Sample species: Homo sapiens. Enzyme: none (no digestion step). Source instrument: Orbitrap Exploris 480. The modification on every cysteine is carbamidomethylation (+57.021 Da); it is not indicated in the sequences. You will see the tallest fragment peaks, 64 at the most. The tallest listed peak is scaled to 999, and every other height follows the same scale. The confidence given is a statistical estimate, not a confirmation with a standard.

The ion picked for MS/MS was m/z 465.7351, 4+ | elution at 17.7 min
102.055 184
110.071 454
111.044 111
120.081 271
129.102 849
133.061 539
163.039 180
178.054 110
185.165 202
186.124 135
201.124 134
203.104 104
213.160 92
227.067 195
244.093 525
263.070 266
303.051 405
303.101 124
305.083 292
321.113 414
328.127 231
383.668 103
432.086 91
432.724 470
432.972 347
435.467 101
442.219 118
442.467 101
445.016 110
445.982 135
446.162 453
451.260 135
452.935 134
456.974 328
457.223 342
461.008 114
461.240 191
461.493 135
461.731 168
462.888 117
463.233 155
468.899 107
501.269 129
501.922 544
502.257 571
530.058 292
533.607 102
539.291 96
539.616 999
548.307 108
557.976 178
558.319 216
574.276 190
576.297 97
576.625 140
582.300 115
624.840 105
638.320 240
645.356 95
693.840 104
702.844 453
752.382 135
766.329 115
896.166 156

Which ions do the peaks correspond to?
y_3 at 328.127, y_7 at 766.329, y_7 2+ at 383.668, y_11 2+ at 574.276, y_12 2+ at 638.320, y_13 2+ at 702.844, y_13 3+ at 468.899, y_14 2+ at 752.382, y_14 3+ at 501.922, y_15 3+ at 539.616, y_16 3+ at 582.300, b_2 at 244.093, b_12 2+ at 624.840, b_16 3+ at 576.297, y_13-H2O 2+ at 693.840, b_2-NH3 at 227.067, b_10-NH3 2+ at 539.291, immonium E at 102.055, immonium H at 110.071, immonium F at 120.081, y_14 3+ iso1 at 502.257

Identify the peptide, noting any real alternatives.
DQIVEKGRPAPGFHHGD
Probability correct: 99%
Close rivals: none in contention